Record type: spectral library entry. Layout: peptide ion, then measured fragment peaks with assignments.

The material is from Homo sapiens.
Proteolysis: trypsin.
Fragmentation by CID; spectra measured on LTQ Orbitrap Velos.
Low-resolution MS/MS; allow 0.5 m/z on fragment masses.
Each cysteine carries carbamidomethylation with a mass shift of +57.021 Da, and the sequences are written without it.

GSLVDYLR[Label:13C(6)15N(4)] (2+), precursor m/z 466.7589
185.20/130 (y1)
207.08/137
213.10/63
235.12/128
240.08/223 (b3-18)
241.17/47
258.14/93 (b3)
329.26/127 (y5-18(2+) or a4)
345.16/47
348.23/59
357.24/101 (b4)
393.34/50
394.77/229 (y6(2+))
409.36/47
418.12/50
420.07/48
421.20/69
422.13/52
431.44/92
432.43/119
433.12/332
434.15/155
435.24/59
436.27/59
439.27/88
549.09/65
575.21/111
576.18/1000 (y4)
577.24/208 (y4 isotope)
585.81/64
586.43/326
614.90/90
622.33/78
630.39/48
643.38/213
674.47/97
675.34/580 (y5)
676.33/132 (y5 isotope)
699.39/511
788.41/71 (y6)
Match confidence: confident

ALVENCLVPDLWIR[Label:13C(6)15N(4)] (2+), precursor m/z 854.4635
484.18/37 (y3)
579.27/34 (y4-18)
597.30/71 (y4)
670.22/36 (b6-17)
687.28/26 (b6)
783.28/55 (b7-17)
784.34/31 (b7-17 isotope)
791.38/31 (y6-18)
800.34/33 (b7)
801.42/29
807.39/25
808.42/129
809.38/1000 (y6)
810.37/270 (y6 isotope)
811.17/30
812.23/31
819.08/82 (y13(2+))
822.58/27
876.41/25
877.43/27
881.04/25
882.36/119 (b8-17)
883.41/51 (b8-17 isotope)
899.36/109 (b8)
900.35/69 (b8 isotope)
908.39/144 (y7)
909.42/58 (y7 isotope)
932.16/24
947.48/31
948.50/35
970.67/26
985.20/27
1020.63/33
1021.47/90 (y8)
1022.45/40 (y8 isotope)
1071.00/31
1075.40/26
1076.43/34
1181.28/41
1295.44/27
Match confidence: confident

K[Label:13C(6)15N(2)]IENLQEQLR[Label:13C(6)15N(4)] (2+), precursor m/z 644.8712
266.17/289
426.35/340 (y3)
521.46/275
522.23/411
555.18/440 (y4)
557.97/262
560.95/245
565.74/403
570.78/301
581.36/341
587.42/337
589.27/412
593.06/244
599.72/353
603.26/442
606.62/283
609.09/417
609.82/465
611.65/263
613.47/345
614.24/303
618.33/702
666.34/244 (y5-17)
683.38/905 (y5)
727.44/242
733.92/334
762.36/305
763.35/348
780.77/376
781.56/248
796.44/385 (y6)
824.31/474
825.24/288
844.89/255
910.43/806 (y7)
1022.49/377
1039.40/1000 (y8)
1040.52/705 (y8 isotope)
1152.48/489 (y9)
1153.55/318 (y9 isotope)
Match confidence: confident

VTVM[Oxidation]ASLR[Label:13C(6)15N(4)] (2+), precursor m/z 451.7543
173.16/163 (a2)
201.05/140 (b2)
202.07/158
239.14/175
240.09/160
282.22/184 (b3-18)
336.96/451
337.88/141
347.10/140
350.64/163
351.72/1000 (y6(2+))
378.37/164
385.30/259 (y3)
393.30/151
401.31/178
402.23/233 (y7(2+))
406.47/144
407.31/182
410.40/251
414.79/169
416.11/246
416.95/355
419.91/255
422.24/200
424.15/214
425.25/303
456.31/343 (y4)
586.24/234 (y5-17)
587.25/369 (b6-18)
593.45/136
602.34/193
603.24/787 (y5)
604.33/233 (y5 isotope)
673.34/193
700.43/167 (b7-18)
701.35/223
702.32/886 (y6)
703.26/212 (y6 isotope)
813.34/154
814.31/128
Match confidence: confident

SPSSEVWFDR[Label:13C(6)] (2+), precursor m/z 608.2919
286.16/84
434.21/61
443.26/354 (y3)
452.10/73
470.13/127 (b5-18)
488.18/92 (b5)
498.35/96
504.90/60
507.03/73
533.27/77
541.97/101
549.60/75
550.96/542
551.93/125
555.55/70
559.30/69 (a6)
564.82/448 (y9(2+))
566.78/62
569.21/184 (b6-18)
570.33/106
572.47/74
573.46/91
581.44/285
629.32/1000 (y4)
630.33/267 (y4 isotope)
645.43/67
661.59/131
710.33/64 (y5-18)
728.36/706 (y5)
729.40/260 (y5 isotope)
746.43/69
773.52/63 (b7)
799.67/67
857.40/257 (y6)
858.46/78 (y6 isotope)
944.48/331 (y7)
945.41/98 (y7 isotope)
1013.49/71 (y8-18)
1031.42/401 (y8)
1032.38/170 (y8 isotope)
Match confidence: confident